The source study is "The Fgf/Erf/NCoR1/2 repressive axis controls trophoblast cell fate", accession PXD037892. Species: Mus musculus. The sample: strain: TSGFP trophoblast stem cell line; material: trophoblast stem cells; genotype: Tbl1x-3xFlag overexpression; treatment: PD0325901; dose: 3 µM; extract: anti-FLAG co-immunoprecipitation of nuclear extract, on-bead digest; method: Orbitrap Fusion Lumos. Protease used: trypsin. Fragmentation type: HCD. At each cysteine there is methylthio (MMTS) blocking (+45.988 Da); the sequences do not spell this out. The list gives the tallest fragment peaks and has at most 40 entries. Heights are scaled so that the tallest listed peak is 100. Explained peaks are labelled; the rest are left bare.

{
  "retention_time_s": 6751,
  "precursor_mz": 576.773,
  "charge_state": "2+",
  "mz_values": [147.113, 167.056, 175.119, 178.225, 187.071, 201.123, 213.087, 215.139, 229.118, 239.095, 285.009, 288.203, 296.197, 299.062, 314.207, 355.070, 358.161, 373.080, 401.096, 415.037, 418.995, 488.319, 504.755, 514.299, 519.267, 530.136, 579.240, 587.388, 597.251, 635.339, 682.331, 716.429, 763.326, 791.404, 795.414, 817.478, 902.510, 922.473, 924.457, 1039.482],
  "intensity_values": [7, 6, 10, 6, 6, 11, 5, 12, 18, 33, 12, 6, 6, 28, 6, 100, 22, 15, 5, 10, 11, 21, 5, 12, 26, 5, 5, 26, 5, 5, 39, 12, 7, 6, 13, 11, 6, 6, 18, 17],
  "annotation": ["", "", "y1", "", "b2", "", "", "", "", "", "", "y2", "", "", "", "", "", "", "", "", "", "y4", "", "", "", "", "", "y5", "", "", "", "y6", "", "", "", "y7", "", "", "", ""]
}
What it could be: {"EGCTEVSLLR": "very high"}
Chemical formula: C46H81N13O17S2
Theoretical neutral mass: 1151.5315 Da
Explained intensity: 16%
Backbone bonds with an ion: 7 of 9
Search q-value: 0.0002
Taxon: Mus musculus
Order taken from the database: E1-G2, S7-L8